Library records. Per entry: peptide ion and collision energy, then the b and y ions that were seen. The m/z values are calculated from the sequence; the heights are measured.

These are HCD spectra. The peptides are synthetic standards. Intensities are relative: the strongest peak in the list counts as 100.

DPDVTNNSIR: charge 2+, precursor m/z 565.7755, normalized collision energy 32
```
175.119 = 20 = y1
213.087 = 40 = b2
288.203 = 8 = y2
328.114 = 73 = b3
375.235 = 9 = y3
427.182 = 7 = b4
489.278 = 7 = y4
508.262 = 17 = y9++
528.230 = 6 = b5
603.321 = 17 = y5
704.369 = 100 = y6
803.437 = 33 = y7
918.464 = 32 = y8
```

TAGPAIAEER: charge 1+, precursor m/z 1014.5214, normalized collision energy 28
```
175.119 = 91 = y1
230.114 = 3 = b3
304.162 = 100 = y2
398.203 = 20 = b5
433.204 = 6 = y3
504.241 = 13 = y4
511.287 = 39 = b6
582.325 = 13 = b7
617.325 = 7 = y5
711.367 = 9 = b8
785.415 = 14 = y7
840.410 = 10 = b9
842.437 = 21 = y8
913.474 = 6 = y9
```

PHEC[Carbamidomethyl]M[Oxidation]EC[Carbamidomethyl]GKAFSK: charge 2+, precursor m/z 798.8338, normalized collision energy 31
```
234.145 = 25 = y2
235.119 = 100 = b2
364.162 = 20 = b3
381.213 = 20 = y3
452.250 = 29 = y4
573.212 = 12 = b9++
637.367 = 9 = y6
682.265 = 22 = b11++
750.307 = 79 = y12++
1233.506 = 19 = y10
1362.549 = 28 = y11
```

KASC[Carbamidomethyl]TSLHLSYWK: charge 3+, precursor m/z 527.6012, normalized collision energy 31
```
147.113 = 100 = y1
333.192 = 36 = y2
417.219 = 29 = y6++
443.216 = 48 = b8++
499.758 = 14 = b9++
543.274 = 15 = b10++
567.801 = 12 = y9++
583.287 = 58 = y4
647.816 = 22 = y10++
691.332 = 43 = y11++
696.372 = 64 = y5
717.845 = 15 = b12++
726.851 = 46 = y12++
748.366 = 41 = b7
833.430 = 38 = y6
885.425 = 14 = b8
1033.547 = 10 = y8
1134.594 = 13 = y9
```

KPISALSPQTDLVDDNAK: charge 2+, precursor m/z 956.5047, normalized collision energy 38
```
147.113 = 51 = y1
218.150 = 53 = y2
226.155 = 63 = b2
332.193 = 66 = y3
339.239 = 100 = b3
426.271 = 44 = b4
447.220 = 75 = y4
497.308 = 54 = b5
562.247 = 93 = y5
569.809 = 7 = b11++
610.392 = 73 = b6
626.351 = 17 = b12++
661.315 = 56 = y6
697.424 = 100 = b7
774.399 = 51 = y7
889.426 = 27 = y8
922.536 = 6 = b9
990.474 = 31 = y9
1138.610 = 26 = b11
1215.585 = 74 = y11
1251.694 = 9 = b12
1302.617 = 36 = y12
1415.701 = 4 = y13
```

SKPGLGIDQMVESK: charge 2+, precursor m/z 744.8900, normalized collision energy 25
```
147.113 = 2 = y1
216.134 = 17 = b2
234.145 = 8 = y2
363.187 = 3 = y3
462.256 = 2 = y4
483.293 = 1 = b5
540.314 = 1 = b6
628.321 = 2 = b12++
637.326 = 100 = y12++
653.398 = 1 = b7
671.837 = 1 = b13++
701.374 = 2 = y13++
721.355 = 5 = y6
768.425 = 3 = b8
836.382 = 4 = y7
949.466 = 2 = y8
1006.487 = 11 = y9
1027.524 = 1 = b10
1119.571 = 1 = y10
1126.593 = 2 = b11
1176.593 = 5 = y11
1255.635 = 5 = b12
1273.646 = 28 = y12
1342.667 = 2 = b13
```

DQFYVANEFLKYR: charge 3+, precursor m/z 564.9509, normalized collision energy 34
```
175.119 = 13 = y1
233.642 = 1 = y3++
244.093 = 100 = b2
290.184 = 1 = y4++
338.182 = 17 = y2
363.719 = 3 = y5++
391.161 = 15 = b3
428.240 = 4 = y6++
466.277 = 17 = y3
485.261 = 18 = y7++
520.780 = 54 = y8++
554.225 = 1 = b4
570.314 = 45 = y9++
579.361 = 16 = y4
651.846 = 26 = y10++
724.330 = 1 = b6
725.380 = 15 = y11++
726.430 = 21 = y5
855.472 = 11 = y6
969.515 = 21 = y7
1040.552 = 43 = y8
1139.621 = 16 = y9
1302.684 = 1 = y10
```

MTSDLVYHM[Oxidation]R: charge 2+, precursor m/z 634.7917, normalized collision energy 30
```
175.119 = 15 = y1
233.095 = 50 = b2
320.127 = 3 = b3
322.154 = 17 = y2
361.176 = 3 = y5++
417.718 = 15 = y6++
435.154 = 36 = b4
459.213 = 35 = y3
475.232 = 8 = y7++
518.748 = 41 = y8++
548.238 = 16 = b5
569.271 = 41 = y9++
622.277 = 100 = y4
647.307 = 7 = b6
721.345 = 60 = y5
834.429 = 27 = y6
947.429 = 3 = b8
949.456 = 23 = y7
1036.488 = 53 = y8
1094.464 = 3 = b9
1137.536 = 20 = y9
```

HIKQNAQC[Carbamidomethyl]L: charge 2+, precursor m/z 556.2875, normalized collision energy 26
```
251.150 = 46 = b2
292.133 = 100 = y2
410.725 = 27 = b7++
490.740 = 32 = b8++
491.228 = 29 = y4
692.384 = 34 = b6
820.442 = 57 = b7
861.425 = 62 = y7
```

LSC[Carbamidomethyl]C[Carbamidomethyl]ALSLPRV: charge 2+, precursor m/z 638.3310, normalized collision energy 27
```
201.123 = 11 = b2
274.187 = 5 = y2
361.154 = 7 = b3
371.240 = 91 = y3
458.258 = 6 = y8++
484.324 = 39 = y4
521.185 = 5 = b4
538.273 = 74 = y9++
571.356 = 100 = y5
581.789 = 15 = y10++
592.222 = 21 = b5
684.440 = 72 = y6
705.306 = 11 = b6
755.477 = 63 = y7
792.338 = 5 = b7
905.422 = 5 = b8
915.508 = 69 = y8
1075.539 = 30 = y9
1162.571 = 17 = y10
```